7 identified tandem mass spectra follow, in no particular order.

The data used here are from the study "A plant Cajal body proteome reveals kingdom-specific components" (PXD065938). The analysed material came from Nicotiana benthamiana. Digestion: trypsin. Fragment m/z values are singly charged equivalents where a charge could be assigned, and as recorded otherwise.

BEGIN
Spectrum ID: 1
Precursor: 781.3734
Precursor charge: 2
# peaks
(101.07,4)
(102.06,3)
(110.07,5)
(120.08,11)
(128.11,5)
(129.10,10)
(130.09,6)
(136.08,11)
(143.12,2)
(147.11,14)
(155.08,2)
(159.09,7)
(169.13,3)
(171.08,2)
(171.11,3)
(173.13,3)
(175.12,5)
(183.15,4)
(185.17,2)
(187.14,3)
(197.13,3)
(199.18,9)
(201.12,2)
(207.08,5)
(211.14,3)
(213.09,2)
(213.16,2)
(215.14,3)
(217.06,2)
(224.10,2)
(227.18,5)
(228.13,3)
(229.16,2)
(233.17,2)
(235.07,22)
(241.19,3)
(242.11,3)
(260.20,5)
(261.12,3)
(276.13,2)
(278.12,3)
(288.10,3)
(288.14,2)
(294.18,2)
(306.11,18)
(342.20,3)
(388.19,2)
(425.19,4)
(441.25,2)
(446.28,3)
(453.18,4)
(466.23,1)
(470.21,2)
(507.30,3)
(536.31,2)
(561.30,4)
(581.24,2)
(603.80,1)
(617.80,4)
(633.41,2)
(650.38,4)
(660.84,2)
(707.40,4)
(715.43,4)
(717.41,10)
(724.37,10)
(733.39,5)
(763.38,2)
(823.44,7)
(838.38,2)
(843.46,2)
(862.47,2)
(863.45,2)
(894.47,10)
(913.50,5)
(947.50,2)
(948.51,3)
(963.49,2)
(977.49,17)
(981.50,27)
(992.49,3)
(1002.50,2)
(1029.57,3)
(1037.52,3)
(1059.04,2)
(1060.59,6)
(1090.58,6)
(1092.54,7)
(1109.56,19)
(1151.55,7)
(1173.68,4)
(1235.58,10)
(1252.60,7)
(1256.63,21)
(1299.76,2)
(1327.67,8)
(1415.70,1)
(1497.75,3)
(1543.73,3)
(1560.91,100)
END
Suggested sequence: M[+15.9949]SAFQSAVYDWIK
Posterior probability: 99%
Backbone bonds with an ion: 11 of 12
Stretches of unproven order: M1-S2
Interpreted peaks: imm(Q) = 101.07; imm(F) = 120.08; y1-H2O+ = 129.10; y1-NH3+ = 130.09; imm(Y) = 136.08; y1+ = 147.11; imm(W) = 159.09; b2-CH4SO+ = 171.08; a2+ = 207.08; b2-H2O+ = 217.06; b2+ = 235.07; b3-CH4SO+ = 242.11; y2+ = 260.20; a3+ = 278.12; b3-H2O+ = 288.10; b3+ = 306.11; a4+ = 425.19; y3+ = 446.28; b4+ = 453.18; y4+ = 561.30; b5+ = 581.24; y5+ = 724.37; y6+ = 823.44; b8+ = 838.38; y7+ = 894.47; y8-H2O+ = 963.49; y8+ = 981.50; y9-NH3+ = 1092.54; y9+ = 1109.56; y10+ = 1256.63; y11+ = 1327.67

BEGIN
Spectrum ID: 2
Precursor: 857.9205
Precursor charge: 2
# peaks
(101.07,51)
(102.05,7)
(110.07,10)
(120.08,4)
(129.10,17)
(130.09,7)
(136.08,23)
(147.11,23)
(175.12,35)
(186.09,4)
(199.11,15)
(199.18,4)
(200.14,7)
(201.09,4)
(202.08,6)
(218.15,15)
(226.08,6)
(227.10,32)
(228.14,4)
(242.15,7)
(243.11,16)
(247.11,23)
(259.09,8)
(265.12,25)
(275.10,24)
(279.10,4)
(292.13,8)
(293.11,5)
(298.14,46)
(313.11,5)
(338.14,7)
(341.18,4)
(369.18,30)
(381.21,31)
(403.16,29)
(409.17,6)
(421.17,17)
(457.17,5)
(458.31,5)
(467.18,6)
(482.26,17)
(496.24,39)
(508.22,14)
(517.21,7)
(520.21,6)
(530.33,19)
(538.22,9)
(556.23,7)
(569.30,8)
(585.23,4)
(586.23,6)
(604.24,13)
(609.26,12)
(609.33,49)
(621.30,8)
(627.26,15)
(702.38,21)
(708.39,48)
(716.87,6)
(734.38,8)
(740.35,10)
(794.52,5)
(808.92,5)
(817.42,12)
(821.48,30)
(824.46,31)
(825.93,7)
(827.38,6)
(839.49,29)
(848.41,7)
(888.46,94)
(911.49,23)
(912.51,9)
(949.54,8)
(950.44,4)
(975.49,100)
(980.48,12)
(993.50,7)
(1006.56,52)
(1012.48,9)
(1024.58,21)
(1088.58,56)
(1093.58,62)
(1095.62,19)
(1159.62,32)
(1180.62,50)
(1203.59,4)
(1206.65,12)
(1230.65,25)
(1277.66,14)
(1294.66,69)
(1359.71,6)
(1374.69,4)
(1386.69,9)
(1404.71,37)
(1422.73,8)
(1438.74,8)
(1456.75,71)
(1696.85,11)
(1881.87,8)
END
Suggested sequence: EYQNSSGQIVLDYAK
Posterior probability: 99%
Backbone bonds with an ion: 13 of 14
Stretches of unproven order: E1-Y2
Interpreted peaks: imm(Q) = 101.07; a1+ = 102.05; y1-H2O+ = 129.10; y1-NH3+ = 130.09; imm(Y) = 136.08; y1+ = 147.11; y2-H2O+ = 200.14; y2+ = 218.15; a2+ = 265.12; b2-H2O+ = 275.10; b2+ = 293.11; y3+ = 381.21; b3-H2O+ = 403.16; b3+ = 421.17; y4+ = 496.24; b4-H2O+ = 517.21; b5-H2O+ = 604.24; y5+ = 609.33; y6+ = 708.39; y7+ = 821.48; y8+ = 949.54; y9+ = 1006.56; y10+ = 1093.58; y11+ = 1180.62; y12+ = 1294.66; y13-H2O+ = 1404.71; y13+ = 1422.73

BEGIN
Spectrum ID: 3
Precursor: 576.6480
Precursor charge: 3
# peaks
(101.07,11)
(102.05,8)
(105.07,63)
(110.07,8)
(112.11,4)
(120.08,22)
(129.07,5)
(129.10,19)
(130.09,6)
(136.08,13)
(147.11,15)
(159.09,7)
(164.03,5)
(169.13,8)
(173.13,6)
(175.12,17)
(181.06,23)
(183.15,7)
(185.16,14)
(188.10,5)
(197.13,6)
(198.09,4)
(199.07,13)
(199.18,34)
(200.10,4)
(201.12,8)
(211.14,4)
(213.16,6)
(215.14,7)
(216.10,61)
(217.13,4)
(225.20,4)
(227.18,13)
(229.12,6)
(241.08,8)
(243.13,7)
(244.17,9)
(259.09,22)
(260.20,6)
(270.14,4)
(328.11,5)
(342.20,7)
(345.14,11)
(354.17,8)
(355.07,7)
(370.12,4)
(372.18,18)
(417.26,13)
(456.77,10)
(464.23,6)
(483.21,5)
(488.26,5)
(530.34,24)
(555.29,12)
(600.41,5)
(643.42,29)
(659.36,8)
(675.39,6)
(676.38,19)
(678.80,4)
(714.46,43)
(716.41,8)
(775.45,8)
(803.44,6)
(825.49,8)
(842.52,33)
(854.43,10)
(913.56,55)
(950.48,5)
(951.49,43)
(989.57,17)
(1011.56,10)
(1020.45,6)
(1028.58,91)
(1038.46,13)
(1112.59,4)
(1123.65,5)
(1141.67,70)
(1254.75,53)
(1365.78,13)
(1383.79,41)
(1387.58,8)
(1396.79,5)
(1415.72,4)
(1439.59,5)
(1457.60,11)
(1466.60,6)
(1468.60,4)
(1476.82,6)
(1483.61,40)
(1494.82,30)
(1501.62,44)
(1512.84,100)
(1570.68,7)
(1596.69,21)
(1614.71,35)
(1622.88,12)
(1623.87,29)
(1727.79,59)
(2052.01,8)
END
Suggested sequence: SQEELLDAQALLNKR
Posterior probability: 99%
Backbone bonds with an ion: 12 of 14
Stretches of unproven order: S1-Q2, N13-K14
Interpreted peaks: imm(Q) = 101.07; imm(E) = 102.05; y1+ = 175.12; a2+ = 188.10; b2-H2O+ = 198.09; b2-NH3+ = 199.07; internal-LL-CO = 199.18; internal-AQ = 200.10; internal-LD-CO = 201.12; internal-EL-CO = 215.14; b2+ = 216.10; internal-LL = 227.18; internal-LD = 229.12; internal-EE-H2O = 241.08; internal-EL = 243.13; internal-EE = 259.09; b3-NH3+ = 328.11; internal-LLD = 342.20; b3+ = 345.14; internal-EEL-H2O = 354.17; internal-EEL = 372.18; y3+ = 417.26; y4+ = 530.34; y5+ = 643.42; y6+ = 714.46; y7-NH3+ = 825.49; y7+ = 842.52; y8+ = 913.56; y9-NH3+ = 1011.56; y9+ = 1028.58; y10+ = 1141.67; y11+ = 1254.75; y12-H2O+ = 1365.78; y12+ = 1383.79; y13-H2O+ = 1494.82; y13+ = 1512.84; y14-H2O+ = 1622.88; y14-NH3+ = 1623.87

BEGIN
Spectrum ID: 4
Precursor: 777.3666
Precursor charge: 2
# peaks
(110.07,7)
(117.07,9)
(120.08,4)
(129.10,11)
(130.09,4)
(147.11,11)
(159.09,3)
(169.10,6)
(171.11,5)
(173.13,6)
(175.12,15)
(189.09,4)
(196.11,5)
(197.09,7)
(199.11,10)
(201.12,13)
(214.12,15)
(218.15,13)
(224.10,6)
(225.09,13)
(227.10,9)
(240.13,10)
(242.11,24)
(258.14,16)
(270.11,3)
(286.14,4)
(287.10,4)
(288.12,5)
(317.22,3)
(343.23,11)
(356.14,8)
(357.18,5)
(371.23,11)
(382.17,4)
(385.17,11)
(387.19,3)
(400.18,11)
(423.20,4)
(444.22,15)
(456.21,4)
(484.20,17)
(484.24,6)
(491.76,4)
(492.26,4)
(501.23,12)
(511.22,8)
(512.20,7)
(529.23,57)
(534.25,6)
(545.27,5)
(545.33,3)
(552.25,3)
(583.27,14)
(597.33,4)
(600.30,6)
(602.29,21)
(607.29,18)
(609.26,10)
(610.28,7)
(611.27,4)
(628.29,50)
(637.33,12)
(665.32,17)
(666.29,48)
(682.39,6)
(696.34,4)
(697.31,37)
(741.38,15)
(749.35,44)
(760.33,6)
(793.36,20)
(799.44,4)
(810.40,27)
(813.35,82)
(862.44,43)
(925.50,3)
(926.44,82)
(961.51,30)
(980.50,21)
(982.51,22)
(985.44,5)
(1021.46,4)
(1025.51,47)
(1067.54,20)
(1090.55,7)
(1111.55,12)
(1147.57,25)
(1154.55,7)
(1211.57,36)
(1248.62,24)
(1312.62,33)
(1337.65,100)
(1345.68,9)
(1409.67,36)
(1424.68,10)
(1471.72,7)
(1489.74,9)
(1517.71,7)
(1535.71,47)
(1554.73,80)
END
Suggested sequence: ESPEEGGWHDLVAK
Posterior probability: 90%
Backbone bonds with an ion: 10 of 13
Stretches of unproven order: P3-E4, G7-W8, D10-L11
Interpreted peaks: imm(H) = 110.07; y1-H2O+ = 129.10; y1-NH3+ = 130.09; y1+ = 147.11; imm(W) = 159.09; a2+ = 189.09; y2-NH3+ = 201.12; y2+ = 218.15; a3+ = 286.14; y3+ = 317.22; y9++ = 491.76; y9++ isotope = 492.26; y5+ = 545.33; y6+ = 682.39; y8+ = 925.50; y9+ = 982.51; y10+ = 1111.55; y12+ = 1337.65; y13+ = 1424.68

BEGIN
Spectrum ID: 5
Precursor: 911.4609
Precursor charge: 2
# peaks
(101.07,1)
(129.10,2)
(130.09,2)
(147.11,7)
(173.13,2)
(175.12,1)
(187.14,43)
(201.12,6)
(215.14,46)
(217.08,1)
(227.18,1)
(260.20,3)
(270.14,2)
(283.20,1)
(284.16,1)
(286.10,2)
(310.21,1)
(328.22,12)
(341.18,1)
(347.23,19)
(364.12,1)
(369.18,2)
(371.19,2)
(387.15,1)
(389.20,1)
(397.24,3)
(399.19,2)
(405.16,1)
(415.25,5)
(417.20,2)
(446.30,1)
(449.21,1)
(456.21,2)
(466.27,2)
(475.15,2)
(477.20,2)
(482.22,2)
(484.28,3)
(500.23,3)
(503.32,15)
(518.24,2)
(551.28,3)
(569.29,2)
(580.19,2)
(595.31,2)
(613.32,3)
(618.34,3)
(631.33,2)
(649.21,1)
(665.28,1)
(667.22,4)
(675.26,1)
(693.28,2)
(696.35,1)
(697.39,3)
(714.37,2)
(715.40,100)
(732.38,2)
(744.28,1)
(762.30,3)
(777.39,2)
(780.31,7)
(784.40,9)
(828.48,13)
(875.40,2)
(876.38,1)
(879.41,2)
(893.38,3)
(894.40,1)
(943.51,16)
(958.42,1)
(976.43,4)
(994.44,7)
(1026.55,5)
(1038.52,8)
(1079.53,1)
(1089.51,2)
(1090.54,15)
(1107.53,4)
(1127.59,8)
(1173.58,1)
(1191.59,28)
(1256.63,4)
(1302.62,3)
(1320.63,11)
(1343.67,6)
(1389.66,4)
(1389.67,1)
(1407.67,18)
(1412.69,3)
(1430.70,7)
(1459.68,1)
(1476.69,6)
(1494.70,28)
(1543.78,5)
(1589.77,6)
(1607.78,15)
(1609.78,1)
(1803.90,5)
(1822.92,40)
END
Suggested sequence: TILSSETM[+15.9949]DIPDGVSIK
Posterior probability: 99%
Backbone bonds with an ion: 15 of 16
Stretches of unproven order: T1-I2
Interpreted peaks: y1-H2O+ = 129.10; y1-NH3+ = 130.09; y1+ = 147.11; internal-LS-CO = 173.13; a2+ = 187.14; internal-LS = 201.12; b2+ = 215.14; internal-SE = 217.08; internal-IL = 227.18; y2+ = 260.20; b3-H2O+ = 310.21; b3+ = 328.22; y3+ = 347.23; internal-TM[+15.9949]D = 364.12; internal-PDGV = 369.18; b4-H2O+ = 397.24; internal-SSET = 405.16; b4+ = 415.25; internal-LSSE = 417.20; y4+ = 446.30; internal-PDGVS = 456.21; internal-TM[+15.9949]DI = 477.20; b5-H2O+ = 484.28; y5+ = 503.32; internal-PDGVSI = 569.29; b6-H2O+ = 613.32; y6+ = 618.34; b6+ = 631.33; y7-H2O+ = 697.39; b7-H2O+ = 714.37; y7+ = 715.40; b7+ = 732.38; y8+ = 828.48; b8+ = 879.41; y9+ = 943.51; b9-H2O+ = 976.43; b9+ = 994.44; y10-CH4SO+ = 1026.55; a10+ = 1079.53; b10-H2O+ = 1089.51; y10+ = 1090.54; b10+ = 1107.53; y11-CH4SO+ = 1127.59; y11-H2O+ = 1173.58; y11+ = 1191.59; y12-CH4SO+ = 1256.63; y12-H2O+ = 1302.62; y12+ = 1320.63; y13-CH4SO+ = 1343.67; y13-H2O+ = 1389.66; y13+ = 1407.67; y14-CH4SO+ = 1430.70; y14-H2O+ = 1476.69; y14+ = 1494.70; y15-CH4SO+ = 1543.78; y15-H2O+ = 1589.77; y15+ = 1607.78

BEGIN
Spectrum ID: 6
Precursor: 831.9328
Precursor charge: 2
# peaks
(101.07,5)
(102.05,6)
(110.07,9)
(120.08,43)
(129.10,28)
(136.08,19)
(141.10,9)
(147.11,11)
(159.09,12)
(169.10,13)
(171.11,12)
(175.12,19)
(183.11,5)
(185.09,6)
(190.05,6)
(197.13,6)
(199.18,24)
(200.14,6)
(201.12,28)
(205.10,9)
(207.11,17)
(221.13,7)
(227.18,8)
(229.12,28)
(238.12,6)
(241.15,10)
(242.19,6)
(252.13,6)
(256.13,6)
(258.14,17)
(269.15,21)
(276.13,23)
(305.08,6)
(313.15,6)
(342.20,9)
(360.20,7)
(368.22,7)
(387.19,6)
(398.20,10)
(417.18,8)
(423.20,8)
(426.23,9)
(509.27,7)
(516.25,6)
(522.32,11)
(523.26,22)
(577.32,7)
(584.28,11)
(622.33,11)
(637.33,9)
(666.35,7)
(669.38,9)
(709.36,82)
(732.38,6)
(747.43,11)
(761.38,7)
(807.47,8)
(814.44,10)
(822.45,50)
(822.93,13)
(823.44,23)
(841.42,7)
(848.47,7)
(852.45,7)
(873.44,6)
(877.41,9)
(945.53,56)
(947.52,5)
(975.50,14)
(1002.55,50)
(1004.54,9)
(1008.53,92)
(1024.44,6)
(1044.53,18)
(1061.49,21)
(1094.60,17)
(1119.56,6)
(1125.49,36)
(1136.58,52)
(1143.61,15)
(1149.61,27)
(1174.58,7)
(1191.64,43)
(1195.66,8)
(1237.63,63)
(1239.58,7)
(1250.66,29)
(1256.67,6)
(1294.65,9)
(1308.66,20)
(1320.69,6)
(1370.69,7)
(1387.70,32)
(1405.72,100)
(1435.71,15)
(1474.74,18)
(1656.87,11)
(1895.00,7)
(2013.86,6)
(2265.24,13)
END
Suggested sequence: LGSPATQWISVYNAR
Posterior probability: 99%
Backbone bonds with an ion: 12 of 14
Stretches of unproven order: L1-G2, N13-A14
Interpreted peaks: imm(Q) = 101.07; imm(Y) = 136.08; internal-PA-CO = 141.10; imm(W) = 159.09; internal-PA = 169.10; b2+ = 171.11; y1+ = 175.12; internal-IS-H2O = 183.11; internal-SP = 185.09; internal-IS = 201.12; internal-SPA-H2O = 238.12; internal-SPA = 256.13; b3+ = 258.14; internal-GSPA = 313.15; y3+ = 360.20; internal-PATQ = 398.20; b5+ = 426.23; b6-H2O+ = 509.27; y4+ = 523.26; internal-PATQW = 584.28; y5+ = 622.33; b7-H2O+ = 637.33; y6+ = 709.36; y7+ = 822.45; p-H2O++ = 822.93; b8+ = 841.42; y8+ = 1008.53; y9-NH3+ = 1119.56; y9+ = 1136.58; y10+ = 1237.63; y11+ = 1308.66; y12-H2O+ = 1387.70; y12+ = 1405.72; y13-H2O+ = 1474.74

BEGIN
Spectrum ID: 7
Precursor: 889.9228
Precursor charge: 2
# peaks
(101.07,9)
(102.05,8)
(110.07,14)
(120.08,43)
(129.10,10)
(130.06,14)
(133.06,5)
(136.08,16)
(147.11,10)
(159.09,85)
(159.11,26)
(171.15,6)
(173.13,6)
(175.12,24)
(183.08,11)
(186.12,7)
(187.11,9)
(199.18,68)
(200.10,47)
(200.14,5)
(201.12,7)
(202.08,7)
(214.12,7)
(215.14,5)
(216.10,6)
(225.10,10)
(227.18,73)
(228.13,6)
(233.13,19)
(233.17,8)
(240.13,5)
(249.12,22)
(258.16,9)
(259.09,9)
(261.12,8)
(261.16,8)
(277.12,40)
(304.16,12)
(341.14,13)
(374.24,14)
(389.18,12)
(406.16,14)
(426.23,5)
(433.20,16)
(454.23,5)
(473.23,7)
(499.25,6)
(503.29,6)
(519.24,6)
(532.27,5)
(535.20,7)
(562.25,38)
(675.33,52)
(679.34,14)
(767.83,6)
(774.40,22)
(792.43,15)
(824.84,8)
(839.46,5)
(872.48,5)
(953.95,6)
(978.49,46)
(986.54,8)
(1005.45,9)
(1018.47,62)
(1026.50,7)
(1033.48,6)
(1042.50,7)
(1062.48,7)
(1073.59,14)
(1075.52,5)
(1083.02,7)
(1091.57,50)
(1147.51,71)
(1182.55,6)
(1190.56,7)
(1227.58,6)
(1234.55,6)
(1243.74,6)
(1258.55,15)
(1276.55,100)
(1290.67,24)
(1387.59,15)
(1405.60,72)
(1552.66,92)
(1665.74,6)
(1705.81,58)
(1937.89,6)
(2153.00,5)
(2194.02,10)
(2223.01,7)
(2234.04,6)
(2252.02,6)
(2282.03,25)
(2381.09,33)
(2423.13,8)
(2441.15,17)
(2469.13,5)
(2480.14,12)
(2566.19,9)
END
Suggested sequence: ILFEEEEDVIEEER
Posterior probability: 99%
Backbone bonds with an ion: 12 of 13
Stretches of unproven order: E7-D8
Interpreted peaks: imm(E) = 102.05; imm(F) = 120.08; y1+ = 175.12; a2+ = 199.18; b2+ = 227.18; internal-LF-CO = 233.17; internal-FE-CO = 249.12; internal-EE = 259.09; internal-LF = 261.16; internal-FE = 277.12; y2+ = 304.16; b3+ = 374.24; internal-FEE = 406.16; y3+ = 433.20; b4+ = 503.29; internal-LFEE = 519.24; internal-FEEE = 535.20; y4+ = 562.25; y5+ = 675.33; y12-H2O++ = 767.83; y6+ = 774.40; y8+ = 1018.47; y9+ = 1147.51; y10-H2O+ = 1258.55; y10+ = 1276.55; y11-H2O+ = 1387.59; y11+ = 1405.60; y12+ = 1552.66; y13+ = 1665.74